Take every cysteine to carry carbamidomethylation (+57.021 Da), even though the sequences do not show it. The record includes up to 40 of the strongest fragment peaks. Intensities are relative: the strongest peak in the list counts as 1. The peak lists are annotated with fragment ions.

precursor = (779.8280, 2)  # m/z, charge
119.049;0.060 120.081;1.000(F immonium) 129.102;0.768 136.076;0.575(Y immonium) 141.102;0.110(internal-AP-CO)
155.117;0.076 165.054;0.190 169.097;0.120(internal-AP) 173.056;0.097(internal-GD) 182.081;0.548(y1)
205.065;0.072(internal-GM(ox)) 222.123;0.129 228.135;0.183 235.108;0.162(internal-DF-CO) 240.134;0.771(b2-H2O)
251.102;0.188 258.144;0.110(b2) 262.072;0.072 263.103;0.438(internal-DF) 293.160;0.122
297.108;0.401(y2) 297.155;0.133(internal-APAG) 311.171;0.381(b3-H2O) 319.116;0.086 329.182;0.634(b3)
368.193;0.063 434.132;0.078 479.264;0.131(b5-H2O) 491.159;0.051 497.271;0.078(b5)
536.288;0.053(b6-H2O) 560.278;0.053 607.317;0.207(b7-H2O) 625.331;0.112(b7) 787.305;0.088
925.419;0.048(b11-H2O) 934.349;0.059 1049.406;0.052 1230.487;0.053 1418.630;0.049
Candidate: EKAPAGAGGGM(ox)GDFDY
Estimated confidence: probable, 90%
Other candidates: none close
PTMs: oxidation on M11; Monoisotopic mass: 1557.6406 Da; Precursor mass error: +0.6 ppm; Bonds covered: 6 of 15; Source protein: Chaperonin GroEL (groEL, P22879); Residues the ladder does not order: E1-K2, P4-A5, G6-A7, G8-F14

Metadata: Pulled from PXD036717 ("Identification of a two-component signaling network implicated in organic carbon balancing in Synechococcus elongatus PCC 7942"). Origin (species): Synechococcus elongatus PCC 7942 = FACHB-805. The sample: strain: PCC 7942; material: cells; genotype: sucrose export strain (CscB-SPS); extract: streptavidin-enriched biotinylated proteins; comparison: ManS-APEX2 bait versus parent strain without fusion. Proteins were proteolysed with trypsin. The data come from Q Exactive. Processing: isotope clusters collapsed and converted to charge 1; other peaks left as measured.